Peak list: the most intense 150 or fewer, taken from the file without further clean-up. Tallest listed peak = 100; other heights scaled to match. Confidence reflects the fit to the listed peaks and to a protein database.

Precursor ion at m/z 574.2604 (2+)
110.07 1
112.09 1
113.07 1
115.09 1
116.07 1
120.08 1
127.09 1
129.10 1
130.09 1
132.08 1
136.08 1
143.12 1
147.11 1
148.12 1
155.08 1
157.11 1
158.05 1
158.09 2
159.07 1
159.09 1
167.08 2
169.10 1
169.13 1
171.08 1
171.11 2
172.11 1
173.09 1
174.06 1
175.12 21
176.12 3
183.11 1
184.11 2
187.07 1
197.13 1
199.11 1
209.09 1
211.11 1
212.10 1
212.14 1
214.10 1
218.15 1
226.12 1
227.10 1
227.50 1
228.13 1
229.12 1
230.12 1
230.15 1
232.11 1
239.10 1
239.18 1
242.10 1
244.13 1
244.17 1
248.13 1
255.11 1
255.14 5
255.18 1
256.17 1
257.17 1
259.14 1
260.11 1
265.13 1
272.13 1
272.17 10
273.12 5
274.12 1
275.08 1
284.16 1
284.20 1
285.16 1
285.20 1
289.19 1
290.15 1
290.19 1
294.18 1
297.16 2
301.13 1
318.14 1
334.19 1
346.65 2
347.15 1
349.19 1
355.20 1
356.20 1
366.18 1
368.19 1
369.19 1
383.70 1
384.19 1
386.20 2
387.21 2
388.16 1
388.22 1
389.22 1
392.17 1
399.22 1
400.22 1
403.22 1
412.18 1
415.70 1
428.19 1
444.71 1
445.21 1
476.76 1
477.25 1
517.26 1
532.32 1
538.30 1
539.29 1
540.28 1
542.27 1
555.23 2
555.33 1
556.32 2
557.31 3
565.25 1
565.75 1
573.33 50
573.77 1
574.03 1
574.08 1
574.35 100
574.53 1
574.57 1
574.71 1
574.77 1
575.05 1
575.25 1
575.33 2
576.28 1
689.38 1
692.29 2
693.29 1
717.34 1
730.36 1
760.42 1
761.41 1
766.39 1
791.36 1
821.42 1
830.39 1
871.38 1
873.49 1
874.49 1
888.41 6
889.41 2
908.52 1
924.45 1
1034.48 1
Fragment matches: 110.07 (imm H); 112.09 (imm R-NH3); 136.08 (imm Y); 157.11 (y1-H2O); 158.09 (y1-NH3); 175.12 (y1); 176.12 (y1 M+1); 232.11 (a2); 242.10 (b2-H2O); 260.11 (b2); 334.19 (int(PVH)); 346.65 (y5(2+)); 392.17 (y3); 444.71 (y7(2+)); 445.21 (y7(2+) M+1); 555.23 (y4); 565.25 (prec-H2O(2+)); 565.75 (prec-NH3(2+)); 692.29 (y5); 693.29 (y5 M+1); 791.36 (y6); 871.38 (y7-NH3); 888.41 (y7); 889.41 (y7 M+1)
Peptide call: QMPVHYGC[+57.0215]R
Reliability: 98%
Modified residues: carbamidomethylation on C8
Chemical formula: C48H74N16O13S2
Calculated monoisotopic mass: 1146.5063 Da
Error: -0.0 ppm
Share of listed intensity explained: 17%
Protein: 2-oxoisovalerate dehydrogenase subunit alpha, mitochondrial (BCKDHA, P11178)
Position in protein: 200-208
Taxon: Bos taurus
Observed mass: 1146.506 Da

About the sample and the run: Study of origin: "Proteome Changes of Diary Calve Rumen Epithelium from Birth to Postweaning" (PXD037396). The analysed material came from Bos taurus. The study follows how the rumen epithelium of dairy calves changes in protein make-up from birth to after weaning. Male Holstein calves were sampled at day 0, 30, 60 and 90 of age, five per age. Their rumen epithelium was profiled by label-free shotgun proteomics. The sample: strain: Holstein; material: rumen epithelium. The proteins underwent trypsin digestion. Instrument and fragmentation method: Q Exactive HF, HCD.